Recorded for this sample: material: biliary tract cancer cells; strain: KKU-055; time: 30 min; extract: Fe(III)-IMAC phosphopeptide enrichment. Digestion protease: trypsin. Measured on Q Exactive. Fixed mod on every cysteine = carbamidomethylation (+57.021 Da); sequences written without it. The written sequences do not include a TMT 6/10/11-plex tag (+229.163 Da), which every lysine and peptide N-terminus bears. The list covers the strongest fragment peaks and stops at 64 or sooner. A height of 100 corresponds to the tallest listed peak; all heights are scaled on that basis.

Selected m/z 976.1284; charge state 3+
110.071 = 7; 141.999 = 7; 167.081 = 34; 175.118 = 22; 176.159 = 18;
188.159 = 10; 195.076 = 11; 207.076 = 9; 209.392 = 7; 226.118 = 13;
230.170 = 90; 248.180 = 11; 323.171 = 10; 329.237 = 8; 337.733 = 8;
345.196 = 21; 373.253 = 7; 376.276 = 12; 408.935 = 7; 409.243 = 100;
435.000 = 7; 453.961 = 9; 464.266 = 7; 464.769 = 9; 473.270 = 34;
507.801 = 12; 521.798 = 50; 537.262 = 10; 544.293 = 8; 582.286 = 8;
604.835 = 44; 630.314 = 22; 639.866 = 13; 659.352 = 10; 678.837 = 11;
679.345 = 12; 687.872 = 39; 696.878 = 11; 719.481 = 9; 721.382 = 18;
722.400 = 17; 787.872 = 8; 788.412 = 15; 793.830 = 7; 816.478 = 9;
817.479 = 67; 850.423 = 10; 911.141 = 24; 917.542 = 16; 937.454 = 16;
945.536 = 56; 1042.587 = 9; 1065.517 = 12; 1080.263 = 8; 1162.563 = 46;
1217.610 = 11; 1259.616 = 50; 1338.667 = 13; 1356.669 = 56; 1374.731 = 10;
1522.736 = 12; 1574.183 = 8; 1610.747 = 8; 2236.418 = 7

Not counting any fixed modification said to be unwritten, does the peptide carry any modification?
Yes, this peptide has phosphorylation on S7 and phosphorylation on S9.

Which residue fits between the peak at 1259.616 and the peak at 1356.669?
Subtraction gives 97.053, which matches the residue mass of proline (P) (97.053).

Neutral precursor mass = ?
Take the m/z, subtract 1.00728, multiply what remains by 3, and you get 2925.363 Da.

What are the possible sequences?
#1 DKDQPPS[Phospho]PS[Phospho]PPPQSEALSSTSR, confident

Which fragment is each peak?
b3++ = 409.243, tag ion = 230.170, b3 = 817.479, b4 = 945.536, y13 = 1356.669, y12 = 1259.616, b5++ = 521.798, y11 = 1162.563, b7-H3PO4++ = 604.835, b4++ = 473.270, y12++ = 630.314, y1 = 175.118, b1 = 345.196, y7 = 721.382, y9 = 937.454, a4 = 917.542, y13-H2O = 1338.667, int(QP) = 226.118, y15-H3PO4 = 1522.736, y10 = 1065.517, y13++ = 678.837, y5 = 537.262, y8 = 850.423, int(QPP) = 323.171, b5 = 1042.587, b4-H2O++ = 464.266